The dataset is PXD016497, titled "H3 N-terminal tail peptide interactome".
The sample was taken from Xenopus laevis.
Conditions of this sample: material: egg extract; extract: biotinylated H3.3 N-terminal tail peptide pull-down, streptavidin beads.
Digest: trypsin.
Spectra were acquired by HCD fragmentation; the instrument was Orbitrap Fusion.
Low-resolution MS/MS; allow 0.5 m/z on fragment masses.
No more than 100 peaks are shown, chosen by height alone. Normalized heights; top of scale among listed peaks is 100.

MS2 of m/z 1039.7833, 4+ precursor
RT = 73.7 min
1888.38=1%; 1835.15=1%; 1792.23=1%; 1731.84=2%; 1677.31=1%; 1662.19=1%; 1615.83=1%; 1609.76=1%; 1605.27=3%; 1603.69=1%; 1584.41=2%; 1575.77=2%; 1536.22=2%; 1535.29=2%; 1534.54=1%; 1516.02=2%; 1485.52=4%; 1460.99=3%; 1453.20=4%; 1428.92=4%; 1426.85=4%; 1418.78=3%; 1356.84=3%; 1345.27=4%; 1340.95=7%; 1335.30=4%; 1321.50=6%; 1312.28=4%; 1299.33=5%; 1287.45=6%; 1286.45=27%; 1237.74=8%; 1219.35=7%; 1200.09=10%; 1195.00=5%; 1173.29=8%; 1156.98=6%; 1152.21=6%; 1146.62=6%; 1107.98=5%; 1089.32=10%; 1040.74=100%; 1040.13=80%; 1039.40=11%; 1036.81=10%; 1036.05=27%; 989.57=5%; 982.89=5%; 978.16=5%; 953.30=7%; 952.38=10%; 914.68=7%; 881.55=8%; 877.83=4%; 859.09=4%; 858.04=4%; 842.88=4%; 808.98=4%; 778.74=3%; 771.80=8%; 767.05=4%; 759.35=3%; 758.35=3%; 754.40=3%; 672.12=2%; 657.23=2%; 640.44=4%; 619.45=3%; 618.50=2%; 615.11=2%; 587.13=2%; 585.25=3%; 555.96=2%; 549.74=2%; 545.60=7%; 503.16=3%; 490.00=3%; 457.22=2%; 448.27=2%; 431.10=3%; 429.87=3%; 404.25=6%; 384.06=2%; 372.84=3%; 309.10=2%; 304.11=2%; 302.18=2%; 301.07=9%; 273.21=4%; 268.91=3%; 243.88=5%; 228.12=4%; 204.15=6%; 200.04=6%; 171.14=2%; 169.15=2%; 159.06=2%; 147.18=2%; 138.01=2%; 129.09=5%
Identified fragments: 147.18 y1, 204.15 y2, 404.25 y4, 503.16 y5, 640.44 y6, 881.55 y8, 952.38 y9, 1089.32 y10, 545.60 y10^2, 1516.02 y14, 758.35 y14^2, 1731.84 y16, 1152.21 y21^2, 1286.45 y34^3, 301.07 b2, 448.27 b3, 1146.62 b9, 1615.83 b13, 1156.98 b19^2, 842.88 b21^3, 1321.50 b22^2, 1534.54 b26^2, 1173.29 b30^3, 129.09 y1-H2O, 1312.28 b22-H2O^2, 273.21 a2, 953.30 y9 M+1
Potential peptides:
#1 HYFIEVNSRLQVEHTVTEEITDVDLVHAQIHVAEGK (0.99)
PTMs: none; Chemical formula: C184H287N51O59; Error: +0.4 ppm; Matched intensity: 26%; Cleavages seen: 17 of 35